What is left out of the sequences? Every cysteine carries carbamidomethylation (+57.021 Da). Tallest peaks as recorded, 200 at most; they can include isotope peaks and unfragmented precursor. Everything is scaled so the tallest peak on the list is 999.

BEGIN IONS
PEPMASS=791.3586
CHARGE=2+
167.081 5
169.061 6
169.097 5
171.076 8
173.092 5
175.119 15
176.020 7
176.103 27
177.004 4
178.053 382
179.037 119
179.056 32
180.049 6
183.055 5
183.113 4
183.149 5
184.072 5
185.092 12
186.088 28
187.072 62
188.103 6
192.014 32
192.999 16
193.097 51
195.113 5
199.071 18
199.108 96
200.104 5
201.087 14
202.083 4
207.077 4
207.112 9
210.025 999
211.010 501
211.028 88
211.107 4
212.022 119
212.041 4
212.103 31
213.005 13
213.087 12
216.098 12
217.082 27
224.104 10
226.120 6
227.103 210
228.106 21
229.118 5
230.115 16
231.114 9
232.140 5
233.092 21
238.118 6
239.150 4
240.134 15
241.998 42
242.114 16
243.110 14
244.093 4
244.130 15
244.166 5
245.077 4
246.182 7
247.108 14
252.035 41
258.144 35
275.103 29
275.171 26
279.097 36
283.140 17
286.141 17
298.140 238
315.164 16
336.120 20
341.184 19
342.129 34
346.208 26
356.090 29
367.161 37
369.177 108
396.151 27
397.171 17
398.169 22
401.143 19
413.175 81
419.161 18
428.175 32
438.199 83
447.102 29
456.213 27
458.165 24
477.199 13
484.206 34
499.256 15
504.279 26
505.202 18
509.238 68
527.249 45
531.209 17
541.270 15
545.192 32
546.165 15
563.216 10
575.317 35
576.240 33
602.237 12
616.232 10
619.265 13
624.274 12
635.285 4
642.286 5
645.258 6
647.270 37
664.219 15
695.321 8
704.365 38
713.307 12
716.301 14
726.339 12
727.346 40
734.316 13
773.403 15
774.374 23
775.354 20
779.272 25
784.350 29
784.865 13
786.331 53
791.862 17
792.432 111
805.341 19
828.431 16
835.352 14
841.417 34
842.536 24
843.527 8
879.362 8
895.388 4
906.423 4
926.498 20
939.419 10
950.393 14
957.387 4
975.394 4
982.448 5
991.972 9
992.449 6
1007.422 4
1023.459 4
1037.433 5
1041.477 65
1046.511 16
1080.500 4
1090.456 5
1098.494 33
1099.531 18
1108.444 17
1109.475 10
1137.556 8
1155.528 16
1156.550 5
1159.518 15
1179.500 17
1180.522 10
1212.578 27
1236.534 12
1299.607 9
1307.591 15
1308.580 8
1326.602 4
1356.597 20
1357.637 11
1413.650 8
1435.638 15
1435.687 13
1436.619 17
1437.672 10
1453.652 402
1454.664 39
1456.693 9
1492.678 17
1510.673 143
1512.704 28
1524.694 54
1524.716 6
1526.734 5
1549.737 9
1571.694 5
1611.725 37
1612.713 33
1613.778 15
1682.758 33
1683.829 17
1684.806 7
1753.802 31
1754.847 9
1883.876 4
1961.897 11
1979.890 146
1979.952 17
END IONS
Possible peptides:
1. APGSGNPCHEASAAQK, probability 75%
Interpreted peaks:
y2	275.171
y3	346.208
y5	504.279
y6	575.317
y7	704.365
y8	841.417
y10	1098.494
y12^2+	635.285
y13	1356.597
y15	1510.673
b2	169.097
b3	226.120
y2-17	258.144
y10-18	1080.500
y15-18	1492.678
b11-17^2+	531.209

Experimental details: Sample species: Homo sapiens. Eccrine sweat from healthy adult volunteers, collected by a standardized pilocarpine iontophoresis method, was profiled by shotgun proteomics to build a deep reference sweat proteome. Individual samples were run in three series, each with a pooled sample analysed in narrow m/z ranges to build a library for match-between-runs. Inter-individual variability was related to sweat secretion parameters. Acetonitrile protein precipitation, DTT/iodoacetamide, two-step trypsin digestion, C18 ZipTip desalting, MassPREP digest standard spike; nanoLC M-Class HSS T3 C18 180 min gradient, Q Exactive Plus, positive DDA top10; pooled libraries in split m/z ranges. Sample details: material: eccrine sweat; clinical group: healthy. Protein cleavage by trypsin. Data were collected on Q Exactive Plus. Peaks come from MaxQuant's processed lists, in which most multiply charged fragments are given as 1+.